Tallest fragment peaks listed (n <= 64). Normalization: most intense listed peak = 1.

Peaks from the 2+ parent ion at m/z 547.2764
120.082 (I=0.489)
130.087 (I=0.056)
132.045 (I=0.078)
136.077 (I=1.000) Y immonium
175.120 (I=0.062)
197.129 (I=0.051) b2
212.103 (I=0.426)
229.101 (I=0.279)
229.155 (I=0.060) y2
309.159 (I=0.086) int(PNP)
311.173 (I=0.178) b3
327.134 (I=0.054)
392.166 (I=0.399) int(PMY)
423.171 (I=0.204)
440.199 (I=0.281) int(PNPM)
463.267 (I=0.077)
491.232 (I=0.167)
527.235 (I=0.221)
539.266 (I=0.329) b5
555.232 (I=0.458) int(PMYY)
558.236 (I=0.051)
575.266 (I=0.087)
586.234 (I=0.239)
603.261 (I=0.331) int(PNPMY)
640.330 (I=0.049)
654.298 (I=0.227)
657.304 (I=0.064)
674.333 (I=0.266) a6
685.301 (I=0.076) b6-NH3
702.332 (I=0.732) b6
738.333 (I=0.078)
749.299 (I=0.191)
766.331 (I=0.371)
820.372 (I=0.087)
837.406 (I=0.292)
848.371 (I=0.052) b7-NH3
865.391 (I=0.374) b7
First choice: VPNPMYYIP
Match confidence: almost certain, 98%
Modified residues: none
Molecular formula: C53H76N10O13S
Explained intensity: 55%
Cleavages seen: 5 of 8
Neutral mass: 1092.538 Da

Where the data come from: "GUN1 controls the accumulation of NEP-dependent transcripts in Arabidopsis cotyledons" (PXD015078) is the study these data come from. Sample origin: Arabidopsis thaliana. Conditions of this sample: strain: Col-0; genotype: wild type; material: seedlings (cotyledons); treatment: lincomycin; time: 6 days after sowing; extract: soluble protein fraction. Proteins were digested with trypsin. The instrument was Q Exactive.